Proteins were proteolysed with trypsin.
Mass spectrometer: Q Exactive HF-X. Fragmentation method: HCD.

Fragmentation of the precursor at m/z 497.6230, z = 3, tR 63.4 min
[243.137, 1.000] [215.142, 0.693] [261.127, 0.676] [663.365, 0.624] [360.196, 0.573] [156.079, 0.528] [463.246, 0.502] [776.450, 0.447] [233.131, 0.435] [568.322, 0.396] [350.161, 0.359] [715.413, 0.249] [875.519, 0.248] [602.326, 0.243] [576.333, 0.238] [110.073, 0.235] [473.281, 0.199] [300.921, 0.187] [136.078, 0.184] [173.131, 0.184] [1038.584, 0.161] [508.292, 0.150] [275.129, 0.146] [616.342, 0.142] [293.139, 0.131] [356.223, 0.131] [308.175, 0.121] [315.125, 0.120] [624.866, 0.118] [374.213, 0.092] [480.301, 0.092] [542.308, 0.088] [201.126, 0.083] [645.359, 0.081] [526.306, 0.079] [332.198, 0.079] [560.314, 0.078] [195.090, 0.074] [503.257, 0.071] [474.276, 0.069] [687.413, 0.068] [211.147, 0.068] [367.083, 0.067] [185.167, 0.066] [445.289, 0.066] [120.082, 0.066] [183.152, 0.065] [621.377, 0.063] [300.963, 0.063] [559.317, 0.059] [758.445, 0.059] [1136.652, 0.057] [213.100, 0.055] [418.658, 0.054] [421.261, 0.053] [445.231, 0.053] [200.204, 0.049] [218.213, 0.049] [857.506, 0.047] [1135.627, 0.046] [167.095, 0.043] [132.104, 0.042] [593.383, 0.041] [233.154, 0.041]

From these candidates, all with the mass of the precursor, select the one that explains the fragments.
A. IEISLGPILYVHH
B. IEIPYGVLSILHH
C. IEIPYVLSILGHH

Choose C, IEIPYVLSILGHH.

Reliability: confident
What each peak is: 243.137 = b2, 215.142 = a2, 261.127 = int PY, 663.365 = y6, 360.196 = int PYV, 156.079 = y1, 463.246 = y4, 776.450 = y7, 233.131 = int PY-CO, 568.322 = y10++, 350.161 = y3, 715.413 = b6, 875.519 = y8, 576.333 = y5, 110.073 = immonium H, 473.281 = int IPYV, 136.078 = immonium Y, 173.131 = int LS-CO, 1038.584 = y9, 275.129 = y2-H2O, 616.342 = b5, 293.139 = y2, 356.223 = b3, 308.175 = int LGH, 624.866 = y11++, 374.213 = int IPY, 201.126 = int LS, 645.359 = y6-H2O, 560.314 = int PYVLS, 195.090 = int GH, 503.257 = int EIPY, 687.413 = a6, 211.147 = int IP, 183.152 = int IP-CO, 559.317 = y10-H2O++, 758.445 = y7-H2O, 421.261 = int ILGH, 857.506 = y8-H2O, 167.095 = int GH-CO